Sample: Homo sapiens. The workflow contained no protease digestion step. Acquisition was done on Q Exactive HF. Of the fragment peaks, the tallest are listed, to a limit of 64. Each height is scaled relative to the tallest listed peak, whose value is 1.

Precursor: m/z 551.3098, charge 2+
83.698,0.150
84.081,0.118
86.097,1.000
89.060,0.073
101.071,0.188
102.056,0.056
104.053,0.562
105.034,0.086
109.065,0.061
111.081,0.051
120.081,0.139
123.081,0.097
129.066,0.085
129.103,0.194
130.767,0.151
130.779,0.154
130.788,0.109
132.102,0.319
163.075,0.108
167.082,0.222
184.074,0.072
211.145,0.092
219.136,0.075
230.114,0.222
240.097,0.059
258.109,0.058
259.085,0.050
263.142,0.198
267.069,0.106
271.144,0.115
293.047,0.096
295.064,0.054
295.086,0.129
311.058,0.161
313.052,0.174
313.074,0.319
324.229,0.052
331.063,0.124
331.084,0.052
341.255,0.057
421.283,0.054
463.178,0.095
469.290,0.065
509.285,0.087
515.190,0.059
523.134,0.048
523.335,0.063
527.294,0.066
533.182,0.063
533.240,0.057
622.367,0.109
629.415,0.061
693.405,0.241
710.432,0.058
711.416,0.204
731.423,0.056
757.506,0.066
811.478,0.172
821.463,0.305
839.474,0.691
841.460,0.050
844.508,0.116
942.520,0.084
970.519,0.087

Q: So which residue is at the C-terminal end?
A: Residue: leucine or isoleucine (L/I).

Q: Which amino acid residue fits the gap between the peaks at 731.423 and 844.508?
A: The peaks are 113.085 apart, matching leucine or isoleucine (L/I) with residue mass 113.084.

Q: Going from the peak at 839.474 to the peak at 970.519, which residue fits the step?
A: The peaks are 131.045 apart, matching methionine (M) with residue mass 131.040.

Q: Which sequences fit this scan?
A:
1) EQIRLAQMI (confidence 0.99)

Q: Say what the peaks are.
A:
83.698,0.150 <unknown>
84.081,0.118 <unknown>
86.097,1.000 <imm. L/I>
89.060,0.073 <unknown>
101.071,0.188 <imm. Q>
102.056,0.056 <a1>
104.053,0.562 <imm. M>
105.034,0.086 <unknown>
109.065,0.061 <unknown>
111.081,0.051 <unknown>
120.081,0.139 <unknown>
123.081,0.097 <unknown>
129.066,0.085 <unknown>
129.103,0.194 <unknown>
130.767,0.151 <unknown>
130.779,0.154 <unknown>
130.788,0.109 <unknown>
132.102,0.319 <y1>
163.075,0.108 <unknown>
167.082,0.222 <unknown>
184.074,0.072 <unknown>
211.145,0.092 <unknown>
219.136,0.075 <unknown>
230.114,0.222 <a2>
240.097,0.059 <b2-H2O>
258.109,0.058 <b2>
259.085,0.050 <unknown>
263.142,0.198 <y2>
267.069,0.106 <unknown>
271.144,0.115 <unknown>
293.047,0.096 <unknown>
295.064,0.054 <unknown>
295.086,0.129 <unknown>
311.058,0.161 <unknown>
313.052,0.174 <unknown>
313.074,0.319 <unknown>
324.229,0.052 <unknown>
331.063,0.124 <unknown>
331.084,0.052 <unknown>
341.255,0.057 <unknown>
421.283,0.054 <unknown>
463.178,0.095 <unknown>
469.290,0.065 <internal RLAQ>
509.285,0.087 <b4-H2O>
515.190,0.059 <unknown>
523.134,0.048 <unknown>
523.335,0.063 <unknown>
527.294,0.066 <b4>
533.182,0.063 <unknown>
533.240,0.057 <unknown>
622.367,0.109 <b5-H2O>
629.415,0.061 <unknown>
693.405,0.241 <b6-H2O>
710.432,0.058 <unknown>
711.416,0.204 <b6>
731.423,0.056 <y6>
757.506,0.066 <unknown>
811.478,0.172 <a7>
821.463,0.305 <b7-H2O>
839.474,0.691 <b7>
841.460,0.050 <unknown>
844.508,0.116 <y7>
942.520,0.084 <a8>
970.519,0.087 <b8>

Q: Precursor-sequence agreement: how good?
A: Calculation gives m/z 551.3079, hence an error of +3.5 ppm.

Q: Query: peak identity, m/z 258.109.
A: Peak at m/z 258.109, assigned b2: the first 2 residues (EQ), charge 1+.

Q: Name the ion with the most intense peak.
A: You are looking at imm. L/I at m/z 86.097, which corresponds to the immonium ion of leucine or isoleucine.

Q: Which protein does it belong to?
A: Ubiquitin-associated protein 2-like (UBAP2L, Q14157), residues 34 to 42.